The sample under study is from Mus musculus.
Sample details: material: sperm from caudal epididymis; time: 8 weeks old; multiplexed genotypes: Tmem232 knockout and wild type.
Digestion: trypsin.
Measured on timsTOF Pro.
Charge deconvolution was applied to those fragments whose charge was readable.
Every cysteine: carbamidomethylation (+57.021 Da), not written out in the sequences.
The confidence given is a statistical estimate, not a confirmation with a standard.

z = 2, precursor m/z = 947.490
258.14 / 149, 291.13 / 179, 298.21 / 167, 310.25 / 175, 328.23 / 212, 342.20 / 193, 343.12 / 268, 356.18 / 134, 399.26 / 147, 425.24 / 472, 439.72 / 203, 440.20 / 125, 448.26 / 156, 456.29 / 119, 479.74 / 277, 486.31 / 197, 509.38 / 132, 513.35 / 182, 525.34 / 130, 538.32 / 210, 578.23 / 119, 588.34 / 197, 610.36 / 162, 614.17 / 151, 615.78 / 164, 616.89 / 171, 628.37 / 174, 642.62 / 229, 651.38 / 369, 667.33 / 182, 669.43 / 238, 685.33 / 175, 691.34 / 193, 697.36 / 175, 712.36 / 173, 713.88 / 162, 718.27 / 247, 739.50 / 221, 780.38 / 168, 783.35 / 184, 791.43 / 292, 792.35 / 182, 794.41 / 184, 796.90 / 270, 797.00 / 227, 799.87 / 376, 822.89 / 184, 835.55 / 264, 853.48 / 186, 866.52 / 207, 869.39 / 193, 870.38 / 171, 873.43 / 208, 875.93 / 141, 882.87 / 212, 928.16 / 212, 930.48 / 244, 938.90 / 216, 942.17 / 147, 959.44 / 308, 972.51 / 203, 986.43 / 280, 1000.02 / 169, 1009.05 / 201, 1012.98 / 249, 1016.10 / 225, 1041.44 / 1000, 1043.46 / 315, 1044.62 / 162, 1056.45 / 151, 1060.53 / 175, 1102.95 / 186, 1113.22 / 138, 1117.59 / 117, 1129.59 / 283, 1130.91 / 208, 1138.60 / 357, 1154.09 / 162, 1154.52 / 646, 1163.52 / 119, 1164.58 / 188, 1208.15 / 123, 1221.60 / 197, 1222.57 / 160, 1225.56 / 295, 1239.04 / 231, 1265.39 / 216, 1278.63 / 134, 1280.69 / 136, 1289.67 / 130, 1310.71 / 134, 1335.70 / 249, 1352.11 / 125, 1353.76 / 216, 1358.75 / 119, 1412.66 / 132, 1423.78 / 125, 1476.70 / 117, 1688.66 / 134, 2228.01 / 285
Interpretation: LTILDLALGDSGQYVCR [highly likely]
Modified residues: only the fixed ones | Elemental formula: C82H136N22O27S | Calculated monoisotopic mass: 1892.9666 Da | Bond coverage: 5 of 16 | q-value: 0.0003 | From protein: Obscurin (Obscn, A2AAJ9) | Position in protein: 66-82 | Measured neutral mass: 1892.965 Da | Stretches of unproven order: L1-I3, L4-L6, G9-D10, S11-R17
Peak annotations: b3 at 328.23 | b5-H2O at 538.32 | y7 at 869.39 | y9 at 1041.44 | y10 at 1154.52 | y11 at 1225.56